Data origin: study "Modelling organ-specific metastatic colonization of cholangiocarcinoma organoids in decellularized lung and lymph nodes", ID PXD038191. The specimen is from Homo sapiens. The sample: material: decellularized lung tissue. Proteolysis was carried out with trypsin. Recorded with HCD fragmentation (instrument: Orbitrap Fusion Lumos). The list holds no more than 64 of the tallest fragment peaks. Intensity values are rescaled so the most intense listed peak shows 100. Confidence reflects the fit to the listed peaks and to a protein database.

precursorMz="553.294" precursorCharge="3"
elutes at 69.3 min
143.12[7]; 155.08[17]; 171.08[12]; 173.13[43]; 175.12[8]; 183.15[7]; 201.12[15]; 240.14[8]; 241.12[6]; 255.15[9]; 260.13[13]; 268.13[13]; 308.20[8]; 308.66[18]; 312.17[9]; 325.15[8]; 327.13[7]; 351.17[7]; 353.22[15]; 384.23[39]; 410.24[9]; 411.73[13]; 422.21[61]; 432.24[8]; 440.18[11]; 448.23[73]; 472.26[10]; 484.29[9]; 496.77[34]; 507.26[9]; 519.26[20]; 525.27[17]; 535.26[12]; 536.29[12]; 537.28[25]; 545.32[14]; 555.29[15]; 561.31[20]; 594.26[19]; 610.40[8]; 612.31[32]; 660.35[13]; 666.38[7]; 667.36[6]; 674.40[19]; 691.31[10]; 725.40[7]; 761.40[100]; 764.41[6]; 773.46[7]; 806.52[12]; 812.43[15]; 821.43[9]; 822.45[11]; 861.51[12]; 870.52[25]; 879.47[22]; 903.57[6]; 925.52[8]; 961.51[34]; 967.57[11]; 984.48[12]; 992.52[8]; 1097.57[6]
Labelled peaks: 351.17 (y3 +GM[Oxidation]K), 448.23 (y4 +P), 561.31 (y5 +L), 674.40 (y6 +I), 773.46 (y7 +V), 870.52 (y8 +P), 967.57 (y9 +P), 484.29 (y9++), 666.38 (y13++), 327.13 (b4), 594.26 (b7 +PP[Oxidation]G), 691.31 (b8 +P), 984.48 (b11 +PPV), 1097.57 (b12 +I), 384.23 (y4-CH4SO), 610.40 (y6-CH4SO), 806.52 (y8-CH4SO), 903.57 (y9-CH4SO), 268.13 (int GPP[Oxidation]), 325.15 (int GPP[Oxidation]G), 422.21 (int PGPP[Oxidation]G), 519.26 (int PGPP[Oxidation]GP)
Leading candidate: GDPGPP[Oxidation]GPPPVILPGM[Oxidation]K [40%]; alternatively GDPGPP[Oxidation]GPPPVILP[Oxidation]GMK [20%]; alternatively GDPGP[Oxidation]PGPPPVILPGM[Oxidation]K [10%]
The peaks do not settle the modification site.
Precursor neutral mass: 1656.860 Da